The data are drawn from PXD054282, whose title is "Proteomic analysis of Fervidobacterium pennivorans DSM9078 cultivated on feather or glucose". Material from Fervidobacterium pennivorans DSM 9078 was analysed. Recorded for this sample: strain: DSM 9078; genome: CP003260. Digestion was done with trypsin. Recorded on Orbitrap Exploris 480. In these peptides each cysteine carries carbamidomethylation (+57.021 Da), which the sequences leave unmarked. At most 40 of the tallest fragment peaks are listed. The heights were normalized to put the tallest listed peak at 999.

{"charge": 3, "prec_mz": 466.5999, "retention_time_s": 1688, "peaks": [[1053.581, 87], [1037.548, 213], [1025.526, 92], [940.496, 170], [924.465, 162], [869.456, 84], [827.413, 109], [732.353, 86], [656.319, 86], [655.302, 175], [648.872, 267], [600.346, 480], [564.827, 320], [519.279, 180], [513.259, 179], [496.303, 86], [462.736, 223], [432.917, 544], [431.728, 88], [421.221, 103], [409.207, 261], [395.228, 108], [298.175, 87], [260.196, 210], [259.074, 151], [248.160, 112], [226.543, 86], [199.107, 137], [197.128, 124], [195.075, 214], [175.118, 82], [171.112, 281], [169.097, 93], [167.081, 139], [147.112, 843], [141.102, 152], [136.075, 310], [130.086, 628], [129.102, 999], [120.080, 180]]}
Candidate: TPAHVRAEYLLK
Conf.: high, 99%
Mods: none
Error: -3.4 ppm
Share of listed intensity explained: 65%
Protein's organism: Fervidobacterium pennivorans
Residues the ladder does not order: V5-E8
Interpreted peaks: y1-18 129.102; y1-17 130.086; Y immonium 136.075; internal PA-28 141.102; y1 147.112; internal PA 169.097; a2 171.112; b2 199.107; y2 260.196; b8^2 431.728; y11^3 432.917; y8^2 496.303; b9^2 513.259; internal EYLL 519.279; y9^2 564.827; y10^2 600.346; y11^2 648.872